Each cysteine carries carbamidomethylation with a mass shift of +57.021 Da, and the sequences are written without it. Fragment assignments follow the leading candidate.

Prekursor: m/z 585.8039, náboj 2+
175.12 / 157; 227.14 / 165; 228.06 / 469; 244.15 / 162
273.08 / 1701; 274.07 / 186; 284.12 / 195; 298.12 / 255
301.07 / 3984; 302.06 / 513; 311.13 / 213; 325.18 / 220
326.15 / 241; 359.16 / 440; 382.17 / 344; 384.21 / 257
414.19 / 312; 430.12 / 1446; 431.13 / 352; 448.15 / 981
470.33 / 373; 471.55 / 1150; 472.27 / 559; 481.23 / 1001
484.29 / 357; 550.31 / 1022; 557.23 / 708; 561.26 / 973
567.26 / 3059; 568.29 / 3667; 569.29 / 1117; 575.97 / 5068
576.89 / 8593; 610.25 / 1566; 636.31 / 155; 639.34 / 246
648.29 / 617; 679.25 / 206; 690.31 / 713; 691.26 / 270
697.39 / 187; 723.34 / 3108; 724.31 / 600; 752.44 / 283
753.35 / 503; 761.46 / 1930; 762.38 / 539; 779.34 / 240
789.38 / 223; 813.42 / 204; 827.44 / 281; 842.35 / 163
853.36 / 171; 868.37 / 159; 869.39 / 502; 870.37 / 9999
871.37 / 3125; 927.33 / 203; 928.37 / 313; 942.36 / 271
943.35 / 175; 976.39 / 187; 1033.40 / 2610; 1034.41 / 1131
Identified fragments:
273.08: a2
301.07: b2
382.17: y3
430.12: b3-H2O
448.15: b3
481.23: y4
561.26: b4
576.89: parent-H2O++
610.25: y5
690.31: b5
691.26: b5 M+1
723.34: y6
724.31: y6 M+1
789.38: b6
870.37: y7
871.37: y7 M+1
1033.40: y8
1034.41: y8 M+1
Interpretation: HYFIEVNSR(+6) (firm, 99%)
Modifications: a heavy SILAC label on R9 | Monoisotopic mass: 1169.5925 Da | Precursor error: +0.6 ppm | Intensity explained: 60% | Protein match: Pyruvate carboxylase, mitochondrial (PC, P11498) | Protein positions: 320-328 | Species: Homo sapiens

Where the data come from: The sample comes from Homo sapiens. Sample conditions: strain: 293T; material: cell lysate; extract: streptavidin affinity purification. Protease: trypsin. For these measurements the instrument was LTQ Orbitrap Velos. MS2 resolution: low (0.5 m/z tolerance).